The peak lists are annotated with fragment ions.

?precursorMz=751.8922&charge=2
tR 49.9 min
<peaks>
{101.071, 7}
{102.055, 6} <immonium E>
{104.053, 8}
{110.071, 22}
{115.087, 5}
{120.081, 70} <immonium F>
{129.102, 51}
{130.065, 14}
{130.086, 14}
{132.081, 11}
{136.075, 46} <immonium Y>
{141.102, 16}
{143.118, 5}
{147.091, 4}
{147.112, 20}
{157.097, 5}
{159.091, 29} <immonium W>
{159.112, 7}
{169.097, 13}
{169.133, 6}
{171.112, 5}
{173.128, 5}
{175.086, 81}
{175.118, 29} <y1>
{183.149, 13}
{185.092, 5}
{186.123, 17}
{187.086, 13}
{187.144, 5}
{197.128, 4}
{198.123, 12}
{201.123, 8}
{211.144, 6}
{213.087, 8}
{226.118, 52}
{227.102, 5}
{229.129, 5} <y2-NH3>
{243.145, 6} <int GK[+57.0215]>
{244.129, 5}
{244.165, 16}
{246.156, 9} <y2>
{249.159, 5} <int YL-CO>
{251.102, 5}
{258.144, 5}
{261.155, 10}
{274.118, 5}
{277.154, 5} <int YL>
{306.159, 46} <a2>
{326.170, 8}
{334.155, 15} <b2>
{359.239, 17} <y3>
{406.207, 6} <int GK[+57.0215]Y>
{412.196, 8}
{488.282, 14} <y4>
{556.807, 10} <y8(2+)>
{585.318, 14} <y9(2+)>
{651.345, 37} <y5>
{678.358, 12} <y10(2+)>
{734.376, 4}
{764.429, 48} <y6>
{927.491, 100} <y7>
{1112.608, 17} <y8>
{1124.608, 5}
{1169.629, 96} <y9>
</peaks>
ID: FWGK[+57.0215]YLYEIAR (90%)
PTMs: carbamidomethylation on K4 | Monoisotopic mass: 1501.7718 Da | Error: -1.3 ppm | Matched intensity: 55% | Protein: Albumin (ALB, P02769) | Location: 157-167 | Neutral mass: 1501.770 Da | Residues the ladder does not order: none

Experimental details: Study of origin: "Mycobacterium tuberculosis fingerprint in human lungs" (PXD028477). The study's record names Homo sapiens and Mycobacterium tuberculosis H37Rv. Conditions of this sample: material: exhaled breath condensate; extract: total protein, trypsin digest. Cleaved with trypsin. Instrument of acquisition: Q Exactive HF-X.